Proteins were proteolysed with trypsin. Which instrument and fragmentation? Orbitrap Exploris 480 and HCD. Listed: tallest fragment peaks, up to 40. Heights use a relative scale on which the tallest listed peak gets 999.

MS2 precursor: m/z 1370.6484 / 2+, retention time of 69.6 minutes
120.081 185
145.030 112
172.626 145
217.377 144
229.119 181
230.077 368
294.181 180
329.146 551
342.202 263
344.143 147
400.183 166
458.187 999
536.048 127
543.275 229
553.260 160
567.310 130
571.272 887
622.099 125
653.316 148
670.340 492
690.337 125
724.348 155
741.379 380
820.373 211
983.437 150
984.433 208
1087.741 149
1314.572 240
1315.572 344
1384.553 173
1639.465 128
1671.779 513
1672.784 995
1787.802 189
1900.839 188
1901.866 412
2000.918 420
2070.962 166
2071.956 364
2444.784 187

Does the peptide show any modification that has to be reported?
Nope.

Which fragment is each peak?
y2 294.181
y6 820.373
y7 983.437
y10 1314.572
y13 1671.779
y15 1900.839
y17 2070.962
b2 230.077
b3 329.146
b4 458.187
b5 571.272
b6 670.340
b7 741.379
b5-18 553.260
b6-17 653.316
b7-17 724.348
a5 543.275
int. VE 229.119
int. VEL 342.202
int. DVE 344.143
int. AVND 400.183
immonium F 120.081
y10 iso1 1315.572
y13 iso1 1672.784
y17 iso1 2071.956

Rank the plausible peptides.
NDVELVAVNDPFITTEYMTYMFK
Est. probability: 0.99